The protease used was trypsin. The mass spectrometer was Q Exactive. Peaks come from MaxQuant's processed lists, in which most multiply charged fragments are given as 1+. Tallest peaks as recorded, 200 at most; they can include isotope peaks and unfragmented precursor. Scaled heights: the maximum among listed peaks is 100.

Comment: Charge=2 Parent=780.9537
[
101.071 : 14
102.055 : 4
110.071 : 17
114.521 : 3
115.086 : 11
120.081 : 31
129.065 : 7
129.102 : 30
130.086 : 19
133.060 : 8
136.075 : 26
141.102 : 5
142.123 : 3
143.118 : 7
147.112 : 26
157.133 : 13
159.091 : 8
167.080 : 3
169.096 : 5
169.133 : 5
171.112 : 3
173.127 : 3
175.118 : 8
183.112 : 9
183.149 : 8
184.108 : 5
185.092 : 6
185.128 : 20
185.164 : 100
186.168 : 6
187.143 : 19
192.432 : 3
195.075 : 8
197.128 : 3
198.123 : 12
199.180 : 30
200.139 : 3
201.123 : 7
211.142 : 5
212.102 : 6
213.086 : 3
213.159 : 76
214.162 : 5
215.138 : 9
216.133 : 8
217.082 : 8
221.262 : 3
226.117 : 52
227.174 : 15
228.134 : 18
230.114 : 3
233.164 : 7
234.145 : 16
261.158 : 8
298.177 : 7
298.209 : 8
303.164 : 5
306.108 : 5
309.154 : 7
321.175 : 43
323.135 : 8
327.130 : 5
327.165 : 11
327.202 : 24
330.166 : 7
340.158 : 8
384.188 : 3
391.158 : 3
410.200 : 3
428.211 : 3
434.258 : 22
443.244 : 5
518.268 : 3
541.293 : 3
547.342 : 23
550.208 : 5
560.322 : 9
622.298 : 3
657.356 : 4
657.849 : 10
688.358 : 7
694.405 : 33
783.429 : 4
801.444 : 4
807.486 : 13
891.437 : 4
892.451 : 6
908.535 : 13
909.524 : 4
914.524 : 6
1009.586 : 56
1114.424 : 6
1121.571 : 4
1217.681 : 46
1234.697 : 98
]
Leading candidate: VLNPQTTLFIISSK - 0.99
Modified residues: none
Calculated monoisotopic mass: 1559.8923 Da
Precursor error: +0.4 ppm
Bonds covered: 11 of 13
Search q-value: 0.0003
Measured neutral mass: 1559.893 Da
Residues whose order the peaks leave open: V1-L2, P4-Q5
Matched peaks: 147.11 y1; 234.15 y2; 321.18 y3; 434.26 y4; 547.34 y5; 694.41 y6; 807.49 y7; 908.54 y8; 1009.59 y9; 1234.70 y11; 213.16 b2; 327.20 b3; 129.10 y1-H2O; 130.09 y1-NH3; 216.13 y2-H2O; 303.16 y3-H2O; 560.32 y10-H2O 2+; 1217.68 y11-NH3; 185.16 a2; 173.13 int. IS-CO; 183.11 int. IS-H2O; 184.11 int. NP-CO; 187.14 int. TL-CO; 197.13 int. TL-H2O; 198.12 int. PQ-CO; 199.18 int. II-CO; 200.14 int. LN-CO; 201.12 int. IS; 212.10 int. NP; 215.14 int. TL; 226.12 int. PQ; 227.17 int. II; 228.13 int. LN; 230.11 int. QT; 233.16 int. LF-CO; 261.16 int. LF; 309.15 int. PQT-H2O; 327.17 int. PQT; 340.16 int. NPQ; 428.21 int. PQTT; 541.29 int. PQTTL; 688.36 int. PQTTLF; 101.07 imm(Q); 120.08 imm(F); 186.17 a2 iso1; 214.16 b2 iso1